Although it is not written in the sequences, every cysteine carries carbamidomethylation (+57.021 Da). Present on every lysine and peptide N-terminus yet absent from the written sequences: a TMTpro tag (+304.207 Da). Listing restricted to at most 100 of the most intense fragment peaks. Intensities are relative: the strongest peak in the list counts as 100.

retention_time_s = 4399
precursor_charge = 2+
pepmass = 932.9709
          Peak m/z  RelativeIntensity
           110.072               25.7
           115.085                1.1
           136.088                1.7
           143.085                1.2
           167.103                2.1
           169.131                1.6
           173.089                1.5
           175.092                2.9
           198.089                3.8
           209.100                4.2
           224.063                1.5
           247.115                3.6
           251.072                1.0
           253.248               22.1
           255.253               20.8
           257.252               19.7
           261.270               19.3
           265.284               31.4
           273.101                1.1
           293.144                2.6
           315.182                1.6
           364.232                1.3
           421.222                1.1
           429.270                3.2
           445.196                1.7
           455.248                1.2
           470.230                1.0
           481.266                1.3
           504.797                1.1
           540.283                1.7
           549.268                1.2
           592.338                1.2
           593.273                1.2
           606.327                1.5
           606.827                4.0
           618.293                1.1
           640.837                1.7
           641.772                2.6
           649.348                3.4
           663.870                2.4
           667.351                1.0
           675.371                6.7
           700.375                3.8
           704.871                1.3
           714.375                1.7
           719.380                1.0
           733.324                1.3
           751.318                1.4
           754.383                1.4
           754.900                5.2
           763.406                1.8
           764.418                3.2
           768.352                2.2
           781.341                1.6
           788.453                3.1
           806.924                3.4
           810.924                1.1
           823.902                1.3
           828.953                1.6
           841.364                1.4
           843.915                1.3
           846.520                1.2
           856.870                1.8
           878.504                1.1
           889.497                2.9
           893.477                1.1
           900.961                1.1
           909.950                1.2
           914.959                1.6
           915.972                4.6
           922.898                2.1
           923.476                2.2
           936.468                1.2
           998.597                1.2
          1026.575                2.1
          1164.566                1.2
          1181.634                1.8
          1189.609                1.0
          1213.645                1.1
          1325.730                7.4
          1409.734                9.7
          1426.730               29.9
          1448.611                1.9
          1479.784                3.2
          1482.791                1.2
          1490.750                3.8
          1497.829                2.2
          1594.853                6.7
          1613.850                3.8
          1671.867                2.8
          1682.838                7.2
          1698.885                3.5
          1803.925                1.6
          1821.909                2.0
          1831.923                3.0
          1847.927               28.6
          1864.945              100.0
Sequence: NQQITHANNTVSSF (near certain)
Modifications: only the fixed ones
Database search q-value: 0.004
Specificity: one end was not made by the enzyme
Order not shown by the fragments: N1-Q3, N9-T10, S13-F14
Marked peaks:
110.072	H immonium
606.327	b8^2
675.371	b3
704.871	b10-H2O^2
751.318	y7-NH3
754.900	b11-NH3^2
763.406	b11^2
768.352	y7
788.453	b4
806.924	b12^2
889.497	b5
1026.575	b6
1409.734	b10-NH3
1426.730	b10
1594.853	b12-H2O
1682.838	b13-NH3
1864.945	prec

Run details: The analysed material came from Cricetulus griseus. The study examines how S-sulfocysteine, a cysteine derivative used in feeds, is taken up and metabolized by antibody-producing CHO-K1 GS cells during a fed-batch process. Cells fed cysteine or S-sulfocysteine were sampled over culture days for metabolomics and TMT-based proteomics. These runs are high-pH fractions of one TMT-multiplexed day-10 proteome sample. Experimental condition: run type: fraction series; strain: CHO-K1 GS; material: cells; extract: tryptic peptides, high pH reversed-phase fraction; fraction: fraction 2. Digestion was done with trypsin. The instrument in this experiment was timsTOF Pro.